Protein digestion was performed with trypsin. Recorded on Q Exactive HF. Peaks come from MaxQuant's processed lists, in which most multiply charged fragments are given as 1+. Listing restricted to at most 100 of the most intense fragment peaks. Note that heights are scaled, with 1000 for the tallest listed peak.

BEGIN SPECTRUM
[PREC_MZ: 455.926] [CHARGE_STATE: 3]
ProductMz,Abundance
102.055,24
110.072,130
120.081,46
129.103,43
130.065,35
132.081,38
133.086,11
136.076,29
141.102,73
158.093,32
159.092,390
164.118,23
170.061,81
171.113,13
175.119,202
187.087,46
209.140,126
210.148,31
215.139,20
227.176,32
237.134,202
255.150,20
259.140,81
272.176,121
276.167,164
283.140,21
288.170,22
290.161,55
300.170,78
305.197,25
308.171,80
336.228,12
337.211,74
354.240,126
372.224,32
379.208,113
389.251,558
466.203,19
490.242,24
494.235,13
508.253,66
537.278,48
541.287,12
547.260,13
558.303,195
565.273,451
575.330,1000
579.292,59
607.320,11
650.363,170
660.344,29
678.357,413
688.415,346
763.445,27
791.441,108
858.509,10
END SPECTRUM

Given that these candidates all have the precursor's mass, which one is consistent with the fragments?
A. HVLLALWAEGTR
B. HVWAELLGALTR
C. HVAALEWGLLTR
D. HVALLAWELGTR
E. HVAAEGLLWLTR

E
The b and y ion matches total 3 for A, 4 for B, 6 for C, 5 for D and 14 for E.

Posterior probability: 99%
Ion assignments:
y1 +R 175.119
y2 +T 276.167
y3 +L 389.251
y4 +W 575.330
y4^2 288.170
y5 +L 688.415
b2 +HV 237.134
b3 +A 308.171
b4 +A 379.208
b5 +E 508.253
b6 +G 565.273
b6^2 283.140
b7 +L 678.357
b8 +L 791.441
y1-NH3 158.093
y2-NH3 259.140
y3-NH3 372.224
y4-NH3 558.303
b3-H2O 290.161
b5-H2O 490.242
b6-H2O 547.260
b7-H2O 660.344
a2 209.140
a6 537.278
a7 650.363
a8 763.445
int(VA) 171.113
int(LT) 215.139
int(LL) 227.176
int(LW-CO) 272.176
int(LW) 300.170
E immonium 102.055
H immonium 110.072
W immonium 159.092